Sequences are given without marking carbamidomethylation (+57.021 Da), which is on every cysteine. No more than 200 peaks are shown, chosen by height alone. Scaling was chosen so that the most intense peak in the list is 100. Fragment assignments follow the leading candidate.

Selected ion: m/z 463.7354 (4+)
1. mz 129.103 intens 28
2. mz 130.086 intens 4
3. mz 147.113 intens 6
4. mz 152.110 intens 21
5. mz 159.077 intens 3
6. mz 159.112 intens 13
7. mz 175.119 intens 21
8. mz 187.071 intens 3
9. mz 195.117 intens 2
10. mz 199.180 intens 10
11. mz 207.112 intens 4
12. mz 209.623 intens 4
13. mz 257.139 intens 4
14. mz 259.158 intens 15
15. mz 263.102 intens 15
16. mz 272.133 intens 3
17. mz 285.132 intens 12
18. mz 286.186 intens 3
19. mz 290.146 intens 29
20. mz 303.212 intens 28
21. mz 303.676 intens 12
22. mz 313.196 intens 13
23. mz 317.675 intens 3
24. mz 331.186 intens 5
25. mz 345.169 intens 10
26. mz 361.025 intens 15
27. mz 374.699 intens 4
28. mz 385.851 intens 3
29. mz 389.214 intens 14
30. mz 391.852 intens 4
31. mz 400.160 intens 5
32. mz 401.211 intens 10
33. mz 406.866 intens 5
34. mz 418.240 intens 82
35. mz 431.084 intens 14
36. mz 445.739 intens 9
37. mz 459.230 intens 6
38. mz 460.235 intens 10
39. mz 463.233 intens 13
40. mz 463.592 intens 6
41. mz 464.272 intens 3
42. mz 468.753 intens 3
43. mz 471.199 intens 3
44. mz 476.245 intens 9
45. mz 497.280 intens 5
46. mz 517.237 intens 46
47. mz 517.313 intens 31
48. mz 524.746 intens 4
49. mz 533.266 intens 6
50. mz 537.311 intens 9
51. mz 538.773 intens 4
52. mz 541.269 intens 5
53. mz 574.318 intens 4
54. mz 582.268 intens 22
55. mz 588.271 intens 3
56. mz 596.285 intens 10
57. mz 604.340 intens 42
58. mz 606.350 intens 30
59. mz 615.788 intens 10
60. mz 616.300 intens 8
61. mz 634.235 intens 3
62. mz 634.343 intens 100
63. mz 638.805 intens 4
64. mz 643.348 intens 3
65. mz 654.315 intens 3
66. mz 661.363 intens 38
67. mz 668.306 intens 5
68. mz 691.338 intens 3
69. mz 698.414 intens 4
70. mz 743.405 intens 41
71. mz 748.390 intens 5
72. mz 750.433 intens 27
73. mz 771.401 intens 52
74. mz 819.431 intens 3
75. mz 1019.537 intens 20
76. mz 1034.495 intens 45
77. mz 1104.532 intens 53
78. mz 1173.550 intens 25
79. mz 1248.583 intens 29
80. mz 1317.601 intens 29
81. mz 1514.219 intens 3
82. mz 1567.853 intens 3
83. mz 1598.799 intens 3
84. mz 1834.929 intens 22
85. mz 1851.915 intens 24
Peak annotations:
ion	m/z
y1 +K	147.11
y2 +R	303.21
y2++	152.11
y3 +D	418.24
y3++	209.62
y4 +V	517.31
y4++	259.16
y5 +S	604.34
y6 +G	661.36
y6++	331.19
y7 +S	748.39
y7++	374.70
y8 +A	819.43
y10++ +FD	541.27
y11+++ +H	406.87
b3 +GVR	313.20
b5 +PS	497.28
b6 +H	634.34
b6++	317.68
b7 +H	771.40
b9+++ +FD	345.17
b10 +A	1104.53
b11++ +S	596.29
b12 +G	1248.58
b13++ +S	668.31
b15+++ +VD	517.24
y1-NH3	130.09
y2-NH3	286.19
y3-NH3	401.21
y6-H2O	643.35
b11-H2O	1173.55
b12-H2O++	615.79
b13-H2O	1317.60
a2	129.10
a6	606.35
a7	743.41
prec-H2O++++	459.23
prec	1851.92
internal AS	159.08
internal DA	187.07
internal HF-CO	257.14
internal FD	263.10
internal DR	272.13
internal HF	285.13
internal HFD	400.16
internal HFDA	471.20
Potential peptides: {"GVRPSHHFDASGSVDRK": "99%"}
Mods: none
Theoretical neutral mass: 1850.9136 Da
Precursor mass error: -0.6 ppm
Matched intensity: 69%
Cleavages seen: 12 of 16
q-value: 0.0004
Neutral mass: 1850.912 Da

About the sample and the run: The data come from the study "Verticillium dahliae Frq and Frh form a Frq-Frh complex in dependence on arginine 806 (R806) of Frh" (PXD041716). The biological material was derived from Verticillium dahliae JR2. Conditions of this sample: strain: JR2; material: mycelium; medium: simulated xylem medium; time: 2 days; extract: GFP pull-down eluate. Proteins were proteolysed with trypsin. The instrument was Q Exactive HF. The software merged each recognised isotope cluster into one peak at charge 1.